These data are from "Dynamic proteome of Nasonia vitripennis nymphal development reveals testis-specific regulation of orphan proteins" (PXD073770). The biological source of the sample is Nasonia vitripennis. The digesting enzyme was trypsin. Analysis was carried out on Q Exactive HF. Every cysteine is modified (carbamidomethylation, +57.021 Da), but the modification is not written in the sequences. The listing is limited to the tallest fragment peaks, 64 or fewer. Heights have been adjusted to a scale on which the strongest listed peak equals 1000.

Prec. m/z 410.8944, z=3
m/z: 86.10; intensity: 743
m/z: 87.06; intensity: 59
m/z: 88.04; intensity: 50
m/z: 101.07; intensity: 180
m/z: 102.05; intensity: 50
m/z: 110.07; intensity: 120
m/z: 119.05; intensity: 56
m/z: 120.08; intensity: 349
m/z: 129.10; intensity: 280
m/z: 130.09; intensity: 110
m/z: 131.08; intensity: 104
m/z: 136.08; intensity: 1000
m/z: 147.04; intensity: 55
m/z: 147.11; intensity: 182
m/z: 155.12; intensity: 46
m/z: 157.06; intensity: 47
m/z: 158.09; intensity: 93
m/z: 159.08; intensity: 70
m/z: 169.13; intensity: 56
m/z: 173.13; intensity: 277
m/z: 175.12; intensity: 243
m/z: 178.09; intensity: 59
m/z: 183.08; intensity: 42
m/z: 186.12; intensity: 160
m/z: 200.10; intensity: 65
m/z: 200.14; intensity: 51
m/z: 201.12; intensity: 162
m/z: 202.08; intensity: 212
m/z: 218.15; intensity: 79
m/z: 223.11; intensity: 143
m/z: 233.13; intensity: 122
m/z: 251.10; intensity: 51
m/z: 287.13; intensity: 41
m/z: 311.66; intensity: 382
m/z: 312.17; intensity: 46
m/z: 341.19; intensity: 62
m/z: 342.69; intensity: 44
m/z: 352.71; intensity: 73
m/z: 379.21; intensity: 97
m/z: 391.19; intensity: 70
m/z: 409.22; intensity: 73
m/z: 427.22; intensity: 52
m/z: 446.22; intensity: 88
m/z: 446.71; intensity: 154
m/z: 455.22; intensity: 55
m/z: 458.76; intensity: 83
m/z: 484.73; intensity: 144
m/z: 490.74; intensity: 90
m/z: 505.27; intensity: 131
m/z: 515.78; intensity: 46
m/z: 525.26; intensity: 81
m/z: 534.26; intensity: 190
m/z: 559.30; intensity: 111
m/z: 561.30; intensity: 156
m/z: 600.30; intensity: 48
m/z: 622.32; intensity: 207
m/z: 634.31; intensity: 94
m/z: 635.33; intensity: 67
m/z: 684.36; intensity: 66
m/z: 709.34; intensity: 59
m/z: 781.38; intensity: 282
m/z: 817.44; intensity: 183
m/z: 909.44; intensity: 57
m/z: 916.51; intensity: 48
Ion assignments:
m/z 86.10: L/I immonium
m/z 129.10: y1-H2O+
m/z 173.13: a2+
m/z 817.44: y7+
m/z 147.11: y1+
m/z 101.07: Q immonium
m/z 201.12: b2+
m/z 559.30: y10++
m/z 130.09: y1-NH3+
m/z 458.76: y8++
m/z 218.15: y2+
m/z 409.22: y7++
m/z 87.06: N immonium
m/z 200.14: y2-H2O+
m/z 88.04: D immonium
m/z 916.51: y8+
m/z 515.78: y9++
Leading candidate: LSNVDQDKIAK - near certain, 99%
Mods: none | Matched intensity: 31% | From protein: DNA replication licensing factor MCM2 (A0A7M7LQN2)